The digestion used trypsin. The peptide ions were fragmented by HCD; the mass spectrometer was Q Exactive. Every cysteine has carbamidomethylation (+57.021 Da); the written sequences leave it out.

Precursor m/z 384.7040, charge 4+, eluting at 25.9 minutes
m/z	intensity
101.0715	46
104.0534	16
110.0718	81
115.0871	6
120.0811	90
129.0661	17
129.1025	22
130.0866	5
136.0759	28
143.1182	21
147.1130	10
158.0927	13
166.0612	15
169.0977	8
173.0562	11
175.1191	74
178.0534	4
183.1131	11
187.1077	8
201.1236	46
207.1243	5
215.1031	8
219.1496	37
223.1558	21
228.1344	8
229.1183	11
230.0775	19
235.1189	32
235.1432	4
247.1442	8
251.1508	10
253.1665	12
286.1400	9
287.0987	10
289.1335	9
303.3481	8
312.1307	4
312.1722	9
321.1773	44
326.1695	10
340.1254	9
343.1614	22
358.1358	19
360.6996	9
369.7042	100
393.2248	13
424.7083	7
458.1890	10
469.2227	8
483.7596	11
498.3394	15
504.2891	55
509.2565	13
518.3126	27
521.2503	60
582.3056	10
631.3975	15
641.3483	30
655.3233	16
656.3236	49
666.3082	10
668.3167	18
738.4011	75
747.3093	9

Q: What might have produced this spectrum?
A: GAVDGGLDIPHSNKR (99%)

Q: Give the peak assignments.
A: 101.0715 = a2, 110.0718 = H immonium, 129.0661 = b2, 158.0927 = y1-NH3, 173.0562 = internal DG, 175.1191 = y1, 187.1077 = internal VD-CO, 201.1236 = internal LD-CO, 207.1243 = internal PH-CO, 215.1031 = internal VD, 228.1344 = b3, 229.1183 = internal LD, 230.0775 = internal DGG, 235.1189 = internal PH, 286.1400 = internal AVD, 312.1722 = y5-H2O 2+, 321.1773 = y5 2+, 326.1695 = internal DIP, 343.1614 = b4, 360.6996 = y6-H2O 2+, 369.7042 = y6 2+, 483.7596 = y8 2+, 504.2891 = y4, 641.3483 = y5, 738.4011 = y6

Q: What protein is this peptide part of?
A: Large ribosomal subunit protein uL18 (A0A1I8HZ64), residues 165 to 179; number of other genes with the same peptide: 4.